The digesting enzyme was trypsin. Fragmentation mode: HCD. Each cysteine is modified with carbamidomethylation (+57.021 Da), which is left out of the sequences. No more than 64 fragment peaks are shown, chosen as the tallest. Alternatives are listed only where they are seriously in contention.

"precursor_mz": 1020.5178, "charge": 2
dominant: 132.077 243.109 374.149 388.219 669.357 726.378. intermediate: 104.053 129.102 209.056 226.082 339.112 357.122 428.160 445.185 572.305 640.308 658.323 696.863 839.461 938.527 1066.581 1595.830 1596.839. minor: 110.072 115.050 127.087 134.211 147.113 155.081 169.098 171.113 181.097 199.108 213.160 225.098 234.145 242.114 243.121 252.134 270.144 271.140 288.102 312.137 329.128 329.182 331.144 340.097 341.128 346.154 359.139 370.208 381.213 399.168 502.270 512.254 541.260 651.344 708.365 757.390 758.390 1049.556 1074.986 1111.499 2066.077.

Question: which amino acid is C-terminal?
Residue: lysine (K).

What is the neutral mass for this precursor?
2039.021 Da. Working: subtract the proton mass 1.00728 from the m/z, then multiply by 2.

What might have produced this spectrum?
NQMAPTMSLQVIGPPSPGSK
Confidence: 0.99

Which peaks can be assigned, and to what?
104.053 [M immonium], 127.087 [int. GP-CO], 129.102 [y1-H2O], 147.113 [y1], 155.081 [int. GP], 169.098 [int. AP], 171.113 [int. IG], 181.097 [int. PT-H2O], 199.108 [int. PT], 213.160 [int. VI], 225.098 [b2-H2O], 226.082 [b2-NH3], 234.145 [y2], 242.114 [int. SPG], 243.109 [b2], 252.134 [int. GPP], 270.144 [int. APT], 329.182 [int. SLQ], 331.144 [int. QMA], 346.154 [a3], 357.122 [b3-NH3], 370.208 [y4-H2O], 374.149 [b3], 388.219 [y4], 428.160 [b4-NH3], 445.185 [b4], 572.305 [y6], 651.344 [y7-H2O], 658.323 [int. PTMSLQ], 669.357 [y7], 708.365 [y8-H2O], 726.378 [y8], 839.461 [y9], 938.527 [y10], 1049.556 [y11-NH3], 1066.581 [y11]

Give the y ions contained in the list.
y1, y2, y4, y6, y7, y8, y9, y10 and y11.

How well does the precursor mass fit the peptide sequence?
We calculate m/z 1020.5163, so the error is +1.5 ppm.

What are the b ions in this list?
b2, b3 and b4.

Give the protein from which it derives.
Crystallin beta-gamma domain containing 2 (Crybg2, A0A2I3BQG2), residues 1742 to 1761.